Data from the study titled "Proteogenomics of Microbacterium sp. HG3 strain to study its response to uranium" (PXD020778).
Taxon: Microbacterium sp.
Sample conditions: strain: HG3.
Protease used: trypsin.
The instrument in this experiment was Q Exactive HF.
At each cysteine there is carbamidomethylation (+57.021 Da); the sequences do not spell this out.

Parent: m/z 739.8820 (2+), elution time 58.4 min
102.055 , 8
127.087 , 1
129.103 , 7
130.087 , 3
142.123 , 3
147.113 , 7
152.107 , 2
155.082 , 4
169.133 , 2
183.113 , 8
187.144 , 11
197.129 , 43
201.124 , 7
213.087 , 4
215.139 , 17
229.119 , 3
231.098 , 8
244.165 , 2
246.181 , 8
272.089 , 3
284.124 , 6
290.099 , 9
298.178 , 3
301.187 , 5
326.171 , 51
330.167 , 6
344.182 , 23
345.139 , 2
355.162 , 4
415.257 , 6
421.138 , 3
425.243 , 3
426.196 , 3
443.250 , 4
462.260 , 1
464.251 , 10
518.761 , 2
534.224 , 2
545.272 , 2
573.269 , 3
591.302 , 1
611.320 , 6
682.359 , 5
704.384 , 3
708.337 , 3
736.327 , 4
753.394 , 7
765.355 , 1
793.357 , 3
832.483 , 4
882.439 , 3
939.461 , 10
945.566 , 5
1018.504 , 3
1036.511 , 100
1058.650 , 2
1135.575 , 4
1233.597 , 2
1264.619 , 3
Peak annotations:
102.055 imm E
127.087 internal-PG-CO
129.103 y1-H2O+
130.087 y1-NH3+
147.113 y1+
155.082 internal-PG
187.144 a2+
197.129 b2-H2O+
201.124 internal-EV-CO
213.087 internal-TE-H2O
215.139 b2+
229.119 internal-EV
231.098 internal-TE
244.165 y2+
284.124 internal-PGE
301.187 y3+
326.171 b3-H2O+
330.167 internal-TEV
344.182 b3+
355.162 internal-PGEA
415.257 a4+
425.243 b4-H2O+
426.196 internal-PGEAA
443.250 b4+
464.251 y4+
518.761 y10++
573.269 internal-PGEAAF
611.320 y5+
682.359 y6+
753.394 y7+
882.439 y8+
939.461 y9+
1018.504 y10-H2O+
1036.511 y10+
1135.575 y11+
1264.619 y12+
Putative peptide: LTEVPGEAAFYGPK - 99%
Theoretical neutral mass: 1477.7453 Da
Mass error: +2.8 ppm
Explained intensity: 83%
Cleavages seen: 12 of 13
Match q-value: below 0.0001
Residues whose order the peaks leave open: L1-T2
Likely co-fragmented peptide: SSDMILKLETDVK/2 at m/z 739.89, with y2+ 246.181, b3+ 290.099, b4+ 421.138, y4+ 462.260, b5+ 534.224, y5+ 591.302, y6+ 704.384, y7+ 832.483, y8+ 945.566, y9+ 1058.650, b11+ 1233.597